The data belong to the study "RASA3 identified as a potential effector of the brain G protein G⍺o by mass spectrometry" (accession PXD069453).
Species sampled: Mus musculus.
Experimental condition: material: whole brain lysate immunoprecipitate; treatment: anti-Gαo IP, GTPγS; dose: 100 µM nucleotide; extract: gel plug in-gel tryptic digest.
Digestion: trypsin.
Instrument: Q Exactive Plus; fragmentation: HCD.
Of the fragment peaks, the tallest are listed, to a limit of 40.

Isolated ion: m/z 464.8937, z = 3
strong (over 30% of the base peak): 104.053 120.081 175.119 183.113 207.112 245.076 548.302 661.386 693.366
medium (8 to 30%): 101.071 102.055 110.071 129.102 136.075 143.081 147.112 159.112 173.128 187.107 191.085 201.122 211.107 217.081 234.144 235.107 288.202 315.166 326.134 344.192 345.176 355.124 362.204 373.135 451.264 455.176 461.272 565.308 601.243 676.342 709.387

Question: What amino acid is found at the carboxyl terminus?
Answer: K (lysine).

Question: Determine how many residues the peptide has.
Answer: 12 residues.

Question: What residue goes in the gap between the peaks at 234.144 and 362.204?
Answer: The gap amounts to 128.060; the matching residue is glutamine (Q) at residue mass 128.059.

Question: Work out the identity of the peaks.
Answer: 147.11 is y1 | 234.14 is y2 | 362.20 is y3 | 461.27 is y4 | 548.30 is y5 | 661.39 is y6 | 601.24 is b5 | 129.10 is y1-H2O | 344.19 is y3-H2O | 345.18 is y3-NH3 | 211.11 is b2-H2O | 326.13 is b3-H2O | 455.18 is b4-H2O | 102.06 is a1 | 201.12 is a2 | 315.17 is internal-SVQ | 355.12 is internal-DEQ-H2O | 373.14 is internal-DEQ | 101.07 is immonium Q | 104.05 is immonium M

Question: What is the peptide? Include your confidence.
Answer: EVDEQMLSVQSK
Certainty: 99%

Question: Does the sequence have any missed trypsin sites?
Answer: No site was missed.